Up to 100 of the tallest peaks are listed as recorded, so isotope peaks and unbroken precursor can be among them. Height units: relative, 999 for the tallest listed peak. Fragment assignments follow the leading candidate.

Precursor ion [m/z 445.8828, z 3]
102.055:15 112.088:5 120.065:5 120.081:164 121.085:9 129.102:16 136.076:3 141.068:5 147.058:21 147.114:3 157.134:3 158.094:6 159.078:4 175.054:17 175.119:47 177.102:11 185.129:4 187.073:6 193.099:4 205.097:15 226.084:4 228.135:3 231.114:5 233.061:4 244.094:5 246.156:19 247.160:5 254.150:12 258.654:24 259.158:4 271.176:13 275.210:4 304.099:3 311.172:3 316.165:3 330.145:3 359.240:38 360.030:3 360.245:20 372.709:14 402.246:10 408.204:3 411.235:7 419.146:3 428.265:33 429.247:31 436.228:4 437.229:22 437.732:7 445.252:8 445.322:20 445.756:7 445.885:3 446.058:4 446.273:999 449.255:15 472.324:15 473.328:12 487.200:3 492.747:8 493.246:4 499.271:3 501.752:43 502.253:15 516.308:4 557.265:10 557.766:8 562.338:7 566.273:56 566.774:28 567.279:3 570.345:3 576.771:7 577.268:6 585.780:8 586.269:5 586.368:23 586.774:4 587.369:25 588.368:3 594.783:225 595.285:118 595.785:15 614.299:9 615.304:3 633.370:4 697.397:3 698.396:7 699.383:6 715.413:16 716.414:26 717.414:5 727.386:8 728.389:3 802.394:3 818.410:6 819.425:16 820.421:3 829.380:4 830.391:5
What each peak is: 175.119 is y1 +R, 258.654 is y4^2+ +RQG, 316.165 is y5^2+ +D, 372.709 is y6^2+ +L, 437.229 is y7^2+ +E, 501.752 is y8^2+ +E, 566.273 is y9^2+ +E, 594.783 is y10^2+ +G, 205.097 is b2 +FG, 158.094 is y1-NH3, 499.271 is y4-NH3, 614.299 is y5-NH3, 727.386 is y6-NH3, 492.747 is y8-H2O^2+, 557.265 is y9-H2O^2+, 585.780 is y10-H2O^2+, 586.269 is y10-NH3^2+, 177.102 is a2, 159.078 is int GE-CO, 187.073 is int GE, 487.200 is int EELD, 102.055 is E immonium, 112.088 is R-NH3 immonium, 120.081 is F immonium, 121.085 is F immonium isotope, 259.158 is y4^2+ isotope, 437.732 is y7^2+ isotope, 493.246 is y8-H2O^2+ isotope, 502.253 is y8^2+ isotope, 557.766 is y9-H2O^2+ isotope, 566.774 is y9^2+ isotope, 567.279 is y9^2+ 2nd isotope, 586.774 is y10-NH3^2+ isotope, 595.285 is y10^2+ isotope, 595.785 is y10^2+ 2nd isotope, 615.304 is y5-NH3 isotope, 728.389 is y6-NH3 isotope
Likeliest peptide: FGEEELDRQGR
Confidence: 0.99
Modifications: none
Mass error: +3.8 ppm
Matched intensity: 37%
Backbone bonds with an ion: 8 of 10
Source protein: Glycosyltransferase (Amuc_0944, B2UQP1)
Position in protein: 172-182
Further peaks fit a co-eluting peptide: ACENIIAR, charge 2, m/z 445.23; its peaks: 175.054 is b2, 246.156 is y2, 304.099 is b3, 359.240 is y3, 472.324 is y4, 586.368 is y5, 715.413 is y6

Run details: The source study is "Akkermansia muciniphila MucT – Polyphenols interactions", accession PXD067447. Species: Akkermansia muciniphila ATCC BAA-835. Recorded for this sample: strain: MucT (ATCC BAA-835); material: cells; medium: basal medium; treatment: vehicle control; time: 21 h. Protease for the digest: trypsin. Instrument used: Orbitrap Exploris 480. Fragmentation used: HCD.